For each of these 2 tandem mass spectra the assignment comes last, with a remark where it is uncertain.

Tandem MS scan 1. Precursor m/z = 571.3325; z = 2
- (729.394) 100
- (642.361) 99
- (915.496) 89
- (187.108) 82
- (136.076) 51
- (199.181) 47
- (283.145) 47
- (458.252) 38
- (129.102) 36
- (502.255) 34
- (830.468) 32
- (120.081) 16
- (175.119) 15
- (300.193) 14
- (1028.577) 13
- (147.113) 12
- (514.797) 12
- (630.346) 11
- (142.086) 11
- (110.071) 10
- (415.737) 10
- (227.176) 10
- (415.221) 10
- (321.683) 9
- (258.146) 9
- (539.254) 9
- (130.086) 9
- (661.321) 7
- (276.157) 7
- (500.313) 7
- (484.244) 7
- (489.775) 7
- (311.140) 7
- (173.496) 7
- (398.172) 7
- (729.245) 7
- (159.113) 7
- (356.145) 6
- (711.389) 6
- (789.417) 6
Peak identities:
175.12,y1+
642.36,y5+
321.68,y5++
729.39,y6+
915.50,y7+
458.25,y7++
1028.58,y8+
514.80,y8++
227.18,b2+
500.31,b4+
711.39,y6-H2O+
199.18,a2+
300.19,int LK(cm)
Proposed peptide: ILK(cm)SPEIQR
Certainty: 75%

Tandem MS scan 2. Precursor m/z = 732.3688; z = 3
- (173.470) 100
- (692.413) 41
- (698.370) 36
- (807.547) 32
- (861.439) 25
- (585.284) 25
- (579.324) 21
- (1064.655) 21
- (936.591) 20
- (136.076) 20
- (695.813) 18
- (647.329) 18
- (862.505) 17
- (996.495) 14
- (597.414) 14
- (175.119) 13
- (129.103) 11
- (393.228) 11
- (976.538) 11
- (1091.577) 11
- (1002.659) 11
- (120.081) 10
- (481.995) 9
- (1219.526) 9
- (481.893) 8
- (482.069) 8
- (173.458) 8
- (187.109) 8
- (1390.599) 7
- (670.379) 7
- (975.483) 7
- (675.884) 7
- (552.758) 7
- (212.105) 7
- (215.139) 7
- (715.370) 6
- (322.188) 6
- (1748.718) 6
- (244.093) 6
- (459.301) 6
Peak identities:
175.12,y1+
322.19,y2+
393.23,y3+
579.32,y4+
692.41,y5+
862.51,y7+
1091.58,y9+
585.28,b5+
698.37,b6+
861.44,b7+
975.48,b8+
552.76,b9++
1219.53,b10+
1390.60,b12+
695.81,b12++
244.09,int NE
120.08,F immonium
136.08,Y immonium
Proposed peptide: RGPC(cm)IIYNEDNGIIK(cm)AFR
Certainty: 75%

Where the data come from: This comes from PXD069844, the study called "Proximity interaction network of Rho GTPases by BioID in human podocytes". The sample derives from Homo sapiens. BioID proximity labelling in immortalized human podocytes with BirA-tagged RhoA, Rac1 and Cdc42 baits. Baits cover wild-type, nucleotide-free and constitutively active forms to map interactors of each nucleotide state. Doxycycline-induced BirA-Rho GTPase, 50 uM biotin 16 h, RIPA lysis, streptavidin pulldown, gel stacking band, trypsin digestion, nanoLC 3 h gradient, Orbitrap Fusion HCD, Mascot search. For digestion, trypsin was used. The data come from Orbitrap Fusion.